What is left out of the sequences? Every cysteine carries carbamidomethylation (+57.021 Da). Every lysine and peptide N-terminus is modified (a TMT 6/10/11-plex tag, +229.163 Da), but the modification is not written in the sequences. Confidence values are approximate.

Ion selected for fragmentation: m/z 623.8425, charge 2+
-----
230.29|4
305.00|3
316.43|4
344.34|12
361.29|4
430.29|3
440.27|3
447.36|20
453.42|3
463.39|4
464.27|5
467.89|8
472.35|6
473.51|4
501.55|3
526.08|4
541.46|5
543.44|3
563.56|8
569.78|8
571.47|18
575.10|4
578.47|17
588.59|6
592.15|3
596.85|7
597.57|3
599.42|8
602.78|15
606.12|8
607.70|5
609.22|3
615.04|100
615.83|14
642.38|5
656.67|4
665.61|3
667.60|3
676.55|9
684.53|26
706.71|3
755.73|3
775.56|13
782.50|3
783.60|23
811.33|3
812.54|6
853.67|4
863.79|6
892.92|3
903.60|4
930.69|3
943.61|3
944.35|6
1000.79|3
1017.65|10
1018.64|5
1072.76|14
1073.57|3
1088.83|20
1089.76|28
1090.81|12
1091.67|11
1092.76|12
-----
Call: NQVLVCER - 99%
PTMs: only the fixed ones
Molecular formula: C49[13C]4H92N15[15N]O16S
Mass error: +0.2 ppm
Bonds covered: 7 of 7
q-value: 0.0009
From protein: Succinate--CoA ligase [ADP-forming] subunit beta, mitochondrial (Sucla2, Q9Z2I9)
Taxon: Mus musculus
Neutral mass: 1245.670 Da
Order not fixed by the main ion series: none
Peak annotations: precursor-H2O++ at 615.04 | b_4 at 684.53 | b_5 at 783.60 | y_3-NH3 at 447.36 | b_3 at 571.47 | b_7 at 1072.76 | y_6 at 775.56 | b_1 at 344.34 | y_5 at 676.55 | b_2 at 472.35 | y_3 at 464.27 | y_7 at 903.60 | a_1 at 316.43 | b_7 iso1 at 1073.57 | b_6 at 943.61 | a_3 at 543.44 | b_4-NH3 at 667.60

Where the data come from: Sample from Mus musculus. Whole hearts lysed in SDS buffer, reduced/alkylated, methanol/chloroform precipitated, Lys-C/trypsin digested, TMT 10-plex labelled, basic reversed-phase fractionated into 24 fractions, LC-MS/MS on Orbitrap Fusion. Recorded for this sample: strain: Diversity Outbred; material: heart; mixed in run: 10 mice of ages 6, 12 and 18 months, both sexes. Protein cleavage by trypsin. Note that the data were acquired on Orbitrap Fusion with CID fragmentation. Fragment tolerance: 0.5 m/z.